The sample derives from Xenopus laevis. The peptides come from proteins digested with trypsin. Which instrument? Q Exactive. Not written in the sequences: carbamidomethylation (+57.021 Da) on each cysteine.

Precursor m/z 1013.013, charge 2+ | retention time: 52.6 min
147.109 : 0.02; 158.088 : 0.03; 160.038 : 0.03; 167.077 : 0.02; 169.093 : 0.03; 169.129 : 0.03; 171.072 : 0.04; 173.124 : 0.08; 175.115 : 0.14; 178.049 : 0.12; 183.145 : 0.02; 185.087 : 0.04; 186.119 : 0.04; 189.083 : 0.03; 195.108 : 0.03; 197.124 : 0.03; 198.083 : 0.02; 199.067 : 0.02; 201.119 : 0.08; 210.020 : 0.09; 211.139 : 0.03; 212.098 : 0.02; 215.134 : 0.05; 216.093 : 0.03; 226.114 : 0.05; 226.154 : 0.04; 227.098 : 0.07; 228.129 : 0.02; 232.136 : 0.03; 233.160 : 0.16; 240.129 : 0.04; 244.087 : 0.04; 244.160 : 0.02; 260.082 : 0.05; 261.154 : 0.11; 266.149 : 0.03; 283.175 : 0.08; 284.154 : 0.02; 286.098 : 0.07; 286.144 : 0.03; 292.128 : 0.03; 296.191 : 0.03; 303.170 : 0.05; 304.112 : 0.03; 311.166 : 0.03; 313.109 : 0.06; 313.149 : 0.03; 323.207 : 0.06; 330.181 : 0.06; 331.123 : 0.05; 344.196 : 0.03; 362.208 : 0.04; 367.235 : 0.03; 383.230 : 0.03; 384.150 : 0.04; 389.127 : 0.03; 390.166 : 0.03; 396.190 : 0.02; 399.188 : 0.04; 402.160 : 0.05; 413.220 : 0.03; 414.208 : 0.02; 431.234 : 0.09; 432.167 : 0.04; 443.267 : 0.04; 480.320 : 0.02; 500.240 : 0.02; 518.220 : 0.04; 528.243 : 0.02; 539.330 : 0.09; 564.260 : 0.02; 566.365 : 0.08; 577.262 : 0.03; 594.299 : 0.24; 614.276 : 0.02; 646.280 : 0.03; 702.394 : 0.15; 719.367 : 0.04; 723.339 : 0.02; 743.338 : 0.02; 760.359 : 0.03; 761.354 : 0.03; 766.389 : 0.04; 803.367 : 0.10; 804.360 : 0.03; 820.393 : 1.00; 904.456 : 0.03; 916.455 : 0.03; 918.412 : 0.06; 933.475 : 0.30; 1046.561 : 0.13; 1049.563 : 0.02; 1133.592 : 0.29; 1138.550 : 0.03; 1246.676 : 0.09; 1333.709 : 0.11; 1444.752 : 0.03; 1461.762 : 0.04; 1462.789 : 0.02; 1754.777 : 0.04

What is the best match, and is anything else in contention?
FLTSDQSLSLLPEYQQR
Confidence: 99%

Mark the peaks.
292.128: internal YQ, 304.112: internal TSD, 331.123: internal SDQ, 344.196: b3-H2O, 362.208: b3, 390.166: internal PEY, 414.208: y3-NH3, 431.234: y3, 518.220: internal PEYQ, 564.260: b5, 594.299: y4, 646.280: internal PEYQQ, 723.339: y5, 803.367: y6-NH3, 820.393: y6, 916.455: y7-NH3, 933.475: y7, 1046.561: y8, 1133.592: y9, 1246.676: y10, 1333.709: y11, 1444.752: y12-NH3, 1461.762: y12

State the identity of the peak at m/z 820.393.
What appears at m/z 820.393 is y6, namely the last 6 residues (PEYQQR), charge 1+.

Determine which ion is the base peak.
The peak at m/z 820.393 is assigned to y6, which represents the last 6 residues (PEYQQR), charge 1+.